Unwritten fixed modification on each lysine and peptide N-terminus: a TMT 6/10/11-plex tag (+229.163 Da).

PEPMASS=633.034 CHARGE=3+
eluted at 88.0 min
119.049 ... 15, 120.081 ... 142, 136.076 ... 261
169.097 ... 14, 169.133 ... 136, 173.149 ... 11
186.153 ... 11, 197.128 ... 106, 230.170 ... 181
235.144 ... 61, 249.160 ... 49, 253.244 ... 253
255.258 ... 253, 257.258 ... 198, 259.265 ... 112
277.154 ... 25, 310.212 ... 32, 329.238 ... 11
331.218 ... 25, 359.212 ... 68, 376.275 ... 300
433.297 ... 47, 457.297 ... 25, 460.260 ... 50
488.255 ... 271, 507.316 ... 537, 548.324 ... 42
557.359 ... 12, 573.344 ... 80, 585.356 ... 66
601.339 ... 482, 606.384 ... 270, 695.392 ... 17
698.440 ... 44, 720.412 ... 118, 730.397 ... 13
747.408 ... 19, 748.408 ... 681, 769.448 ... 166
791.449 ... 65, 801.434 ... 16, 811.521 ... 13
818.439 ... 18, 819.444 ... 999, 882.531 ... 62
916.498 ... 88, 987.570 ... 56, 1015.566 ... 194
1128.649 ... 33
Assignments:
m/z 120.081: Imm-F
m/z 136.076: Imm-Y
m/z 169.097: internal-AP
m/z 169.133: internal-PV-28
m/z 197.128: internal-PV
m/z 230.170: whole tag
m/z 249.160: internal-LY-28
m/z 277.154: internal-LY
m/z 310.212: internal-PVL
m/z 331.218: a1
m/z 359.212: b1
m/z 376.275: y1
m/z 460.260: a2
m/z 488.255: b2
m/z 507.316: y2
m/z 573.344: a3
m/z 601.339: b3
m/z 606.384: y3
m/z 720.412: a4
m/z 730.397: b4-18
m/z 748.408: b4
m/z 769.448: y4
m/z 791.449: a5
m/z 801.434: b5-18
m/z 819.444: b5
m/z 882.531: y5
m/z 916.498: b6
m/z 987.570: a7
m/z 1015.566: b7
m/z 1128.649: b8
Putative peptide: EELFAPVLYVMK
Match confidence: confident
PTMs: only the fixed ones; Monoisotopic mass: 1896.0836 Da; Explained intensity: 82%; Cleavages seen: 11 of 11; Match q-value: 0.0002; Neutral mass: 1896.080 Da; Order taken from the database: none

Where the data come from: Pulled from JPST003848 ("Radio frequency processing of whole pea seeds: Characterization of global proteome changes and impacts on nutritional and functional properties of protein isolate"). Species sampled: Lathyrus oleraceus subsp. oleraceus. Experimental condition: material: seed protein isolate. Proteins were cut into peptides with trypsin. Measurements were performed with Q Exactive as the instrument.